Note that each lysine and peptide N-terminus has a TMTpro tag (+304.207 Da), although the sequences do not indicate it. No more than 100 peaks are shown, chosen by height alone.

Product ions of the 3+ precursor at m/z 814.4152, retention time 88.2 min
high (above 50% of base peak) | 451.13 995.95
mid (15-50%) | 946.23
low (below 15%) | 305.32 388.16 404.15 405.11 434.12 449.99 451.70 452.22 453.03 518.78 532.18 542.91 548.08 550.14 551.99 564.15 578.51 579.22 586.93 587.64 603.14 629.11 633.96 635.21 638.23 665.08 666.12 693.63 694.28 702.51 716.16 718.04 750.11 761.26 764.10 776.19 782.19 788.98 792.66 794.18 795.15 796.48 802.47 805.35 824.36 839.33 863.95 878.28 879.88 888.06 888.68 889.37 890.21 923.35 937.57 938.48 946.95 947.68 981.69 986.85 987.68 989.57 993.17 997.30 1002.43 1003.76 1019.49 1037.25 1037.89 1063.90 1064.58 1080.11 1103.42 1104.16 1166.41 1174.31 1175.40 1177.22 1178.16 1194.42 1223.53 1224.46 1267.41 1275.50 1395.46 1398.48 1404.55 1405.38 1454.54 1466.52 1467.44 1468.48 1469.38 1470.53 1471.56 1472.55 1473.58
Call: VQSGYYTATENEEDVK
Est. probability: 99%
Mods: only the fixed ones
Elemental formula: C94[13C]14H167N21[15N]4O38
Mass error: -0.7 ppm
Bonds covered: 12 of 15
Protein: Gene 40 protein (40, O48396)
Position in protein: 210-225
Order taken from the database: Q2-Y5
Marked peaks: 995.95 [b15++]; 451.13 [y1]; 946.23 [b14++ or y14-H2O++]; 693.63 [b10-H2O++]; 1002.43 [b6]; 986.85 [b15-H2O++]; 1174.31 [b8]; 824.36 [b12++]; 937.57 [b14-H2O++]; 794.18 [y4]; 665.08 [y3]; 550.14 [y2]; 1175.40 [b8 13C]; 839.33 [b5]; 404.15 [b1]; 1037.25 [y6]; 888.68 [b13++]; 1404.55 [b10]; 638.23 [b9++]; 1405.38 [b10 13C]; 923.35 [y5]; 434.12 [y1-NH3]; 1275.50 [b9]; 1103.42 [b7]; 795.15 [y4 13C]; 587.64 [b8++]; 666.12 [y3 13C]; 1267.41 [y8]; 405.11 [b1 13C]

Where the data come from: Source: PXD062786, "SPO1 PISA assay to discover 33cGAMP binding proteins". The origin of the sample is Bacillus phage SPO1. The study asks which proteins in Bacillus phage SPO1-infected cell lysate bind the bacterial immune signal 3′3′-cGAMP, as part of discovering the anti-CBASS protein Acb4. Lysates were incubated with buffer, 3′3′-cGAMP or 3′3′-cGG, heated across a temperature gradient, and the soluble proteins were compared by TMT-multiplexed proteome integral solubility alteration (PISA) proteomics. Recorded for this sample: material: phage-infected cell lysate; extract: soluble protein after heat treatment (PISA); multiplexed conditions: buffer control, 3′3′-cGAMP 200 µM, 3′3′-cGG 200 µM; heat gradient 48–58 °C. Cleaved with trypsin. Mass spectrometer: Orbitrap Eclipse. Fragmentation method: CID. Fragment m/z values are accurate only to about 0.5.